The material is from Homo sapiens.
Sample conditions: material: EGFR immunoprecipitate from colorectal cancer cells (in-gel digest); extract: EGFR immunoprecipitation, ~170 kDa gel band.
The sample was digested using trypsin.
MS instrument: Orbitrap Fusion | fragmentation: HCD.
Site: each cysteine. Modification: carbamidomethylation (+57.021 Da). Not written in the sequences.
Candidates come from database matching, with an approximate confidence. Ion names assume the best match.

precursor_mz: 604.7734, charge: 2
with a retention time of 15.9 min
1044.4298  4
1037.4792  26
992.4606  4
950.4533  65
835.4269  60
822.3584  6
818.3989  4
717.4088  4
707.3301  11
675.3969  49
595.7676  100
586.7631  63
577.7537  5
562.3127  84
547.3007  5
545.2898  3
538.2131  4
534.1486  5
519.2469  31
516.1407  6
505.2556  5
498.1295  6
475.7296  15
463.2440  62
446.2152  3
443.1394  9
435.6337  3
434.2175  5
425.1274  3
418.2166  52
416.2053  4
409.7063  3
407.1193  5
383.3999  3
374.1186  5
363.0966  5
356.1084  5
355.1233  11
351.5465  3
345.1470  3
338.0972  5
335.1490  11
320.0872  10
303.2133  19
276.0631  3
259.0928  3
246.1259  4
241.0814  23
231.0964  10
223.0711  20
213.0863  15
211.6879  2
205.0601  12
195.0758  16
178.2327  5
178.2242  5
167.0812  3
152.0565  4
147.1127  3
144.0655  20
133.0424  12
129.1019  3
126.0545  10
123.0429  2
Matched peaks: 147.1127 (y1 +K), 303.2133 (y2 +R), 463.2440 (y3 +C), 562.3127 (y4 +V), 675.3969 (y5 +L), 835.4269 (y6 +C), 418.2166 (y6^2), 950.4533 (y7 +D), 475.7296 (y7^2), 1037.4792 (y8 +S), 519.2469 (y8^2), 259.0928 (b2 +[Acetyl]-ES), 374.1186 (b3 +D), 534.1486 (b4 +C), 129.1019 (y1-H2O), 446.2152 (y3-NH3), 545.2898 (y4-NH3), 818.3989 (y6-NH3), 409.7063 (y6-NH3^2), 241.0814 (b2-H2O), 356.1084 (b3-H2O), 516.1407 (b4-H2O), 1044.4298 (b8-H2O), 144.0655 (a1), 231.0964 (a2), 595.7676 (precursor-H2O^2), 276.0631 (int DC), 363.0966 (int SDC), 416.2053 (int VCR), 133.0424 (immonium C(cam))
Peptide call: [Acetyl]-ESDCLVCRK
Match probability: 0.90
Chemical formula: C47H81N15O18S2
Error: -0.2 ppm
Share of listed intensity explained: 71%
Neutral mass: 1207.532 Da